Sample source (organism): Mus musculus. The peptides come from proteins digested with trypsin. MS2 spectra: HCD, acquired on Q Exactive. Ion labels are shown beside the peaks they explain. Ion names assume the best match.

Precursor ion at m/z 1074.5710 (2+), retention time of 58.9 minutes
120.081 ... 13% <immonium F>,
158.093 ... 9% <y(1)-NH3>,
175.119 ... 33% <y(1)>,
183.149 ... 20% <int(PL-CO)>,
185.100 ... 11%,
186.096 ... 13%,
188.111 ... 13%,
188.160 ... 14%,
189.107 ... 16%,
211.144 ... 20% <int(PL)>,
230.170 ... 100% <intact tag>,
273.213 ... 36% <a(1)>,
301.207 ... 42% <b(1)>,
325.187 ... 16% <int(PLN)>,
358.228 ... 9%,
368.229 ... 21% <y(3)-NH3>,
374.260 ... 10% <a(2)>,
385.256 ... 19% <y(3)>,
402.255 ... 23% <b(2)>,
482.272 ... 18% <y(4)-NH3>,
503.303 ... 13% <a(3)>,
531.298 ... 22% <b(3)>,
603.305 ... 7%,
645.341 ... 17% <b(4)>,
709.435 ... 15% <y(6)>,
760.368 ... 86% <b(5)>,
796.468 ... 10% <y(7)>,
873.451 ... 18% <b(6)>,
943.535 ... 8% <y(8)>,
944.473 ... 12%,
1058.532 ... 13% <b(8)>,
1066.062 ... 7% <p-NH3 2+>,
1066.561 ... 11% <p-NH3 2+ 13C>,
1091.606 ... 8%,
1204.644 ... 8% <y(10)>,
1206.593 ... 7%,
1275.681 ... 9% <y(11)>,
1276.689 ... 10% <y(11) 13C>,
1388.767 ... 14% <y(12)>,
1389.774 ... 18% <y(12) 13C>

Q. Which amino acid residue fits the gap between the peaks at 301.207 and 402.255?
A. Measured gap 101.048 versus residue mass 101.048: a match to threonine (T).

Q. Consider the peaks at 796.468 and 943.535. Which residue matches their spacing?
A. The gap equals 147.067 and corresponds to phenylalanine (F), which has a residue mass of 147.068.

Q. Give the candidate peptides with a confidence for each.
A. [+229.1629]-ATENDIANFFSPLNPIR (confidence 0.99)

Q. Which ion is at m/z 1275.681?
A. That peak, m/z 1275.681, is y(11): the last 11 residues (ANFFSPLNPIR), charge 1+.

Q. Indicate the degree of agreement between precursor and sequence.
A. Calc. m/z 1074.5680, error +2.8 ppm.

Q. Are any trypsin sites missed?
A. Missed cleavages: none.